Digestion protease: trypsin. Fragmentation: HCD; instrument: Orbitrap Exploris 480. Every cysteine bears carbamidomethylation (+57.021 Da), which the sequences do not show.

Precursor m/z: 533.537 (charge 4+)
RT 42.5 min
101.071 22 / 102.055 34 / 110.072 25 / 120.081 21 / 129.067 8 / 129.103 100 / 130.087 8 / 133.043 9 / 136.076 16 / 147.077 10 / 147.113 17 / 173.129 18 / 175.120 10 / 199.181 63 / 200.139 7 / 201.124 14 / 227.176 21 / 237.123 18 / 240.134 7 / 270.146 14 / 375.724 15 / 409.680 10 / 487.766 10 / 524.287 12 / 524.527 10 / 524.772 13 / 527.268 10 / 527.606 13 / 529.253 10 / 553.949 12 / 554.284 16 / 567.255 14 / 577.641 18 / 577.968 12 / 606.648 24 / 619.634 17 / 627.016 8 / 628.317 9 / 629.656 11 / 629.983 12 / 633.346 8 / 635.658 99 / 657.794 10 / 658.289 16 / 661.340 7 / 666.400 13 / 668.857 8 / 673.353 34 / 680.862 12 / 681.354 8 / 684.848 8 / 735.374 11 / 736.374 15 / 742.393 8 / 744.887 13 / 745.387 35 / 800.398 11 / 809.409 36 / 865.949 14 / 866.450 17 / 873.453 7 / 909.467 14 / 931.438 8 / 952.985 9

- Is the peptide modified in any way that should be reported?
  The answer is no.

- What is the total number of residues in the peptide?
  19 residues long.

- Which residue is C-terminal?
  K, that is, lysine.

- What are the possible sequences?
  ILSSIEQKEETKGNELNAK (prob. 99%)

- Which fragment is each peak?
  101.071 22 [immonium Q] / 102.055 34 [immonium E] / 110.072 25 [unknown] / 120.081 21 [unknown] / 129.067 8 [unknown] / 129.103 100 [y1-H2O] / 130.087 8 [y1-NH3] / 133.043 9 [unknown] / 136.076 16 [unknown] / 147.077 10 [unknown] / 147.113 17 [y1] / 173.129 18 [unknown] / 175.120 10 [unknown] / 199.181 63 [a2] / 200.139 7 [y2-H2O] / 201.124 14 [y2-NH3] / 227.176 21 [b2] / 237.123 18 [unknown] / 240.134 7 [unknown] / 270.146 14 [unknown] / 375.724 15 [unknown] / 409.680 10 [unknown] / 487.766 10 [y9++] / 524.287 12 [unknown] / 524.527 10 [unknown] / 524.772 13 [unknown] / 527.268 10 [unknown] / 527.606 13 [unknown] / 529.253 10 [unknown] / 553.949 12 [unknown] / 554.284 16 [unknown] / 567.255 14 [unknown] / 577.641 18 [y15+++] / 577.968 12 [unknown] / 606.648 24 [y16+++] / 619.634 17 [unknown] / 627.016 8 [unknown] / 628.317 9 [unknown] / 629.656 11 [unknown] / 629.983 12 [unknown] / 633.346 8 [unknown] / 635.658 99 [y17+++] / 657.794 10 [unknown] / 658.289 16 [unknown] / 661.340 7 [unknown] / 666.400 13 [unknown] / 668.857 8 [unknown] / 673.353 34 [y18+++] / 680.862 12 [y12++] / 681.354 8 [unknown] / 684.848 8 [unknown] / 735.374 11 [unknown] / 736.374 15 [y13-NH3++] / 742.393 8 [unknown] / 744.887 13 [y13++] / 745.387 35 [y7] / 800.398 11 [y14-H2O++] / 809.409 36 [y14++] / 865.949 14 [y15++] / 866.450 17 [y15++ 13C] / 873.453 7 [unknown] / 909.467 14 [y16++] / 931.438 8 [unknown] / 952.985 9 [y17++]

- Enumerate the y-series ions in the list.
  y1, y7, y9, y12, y13, y14, y15, y16, y17 and y18.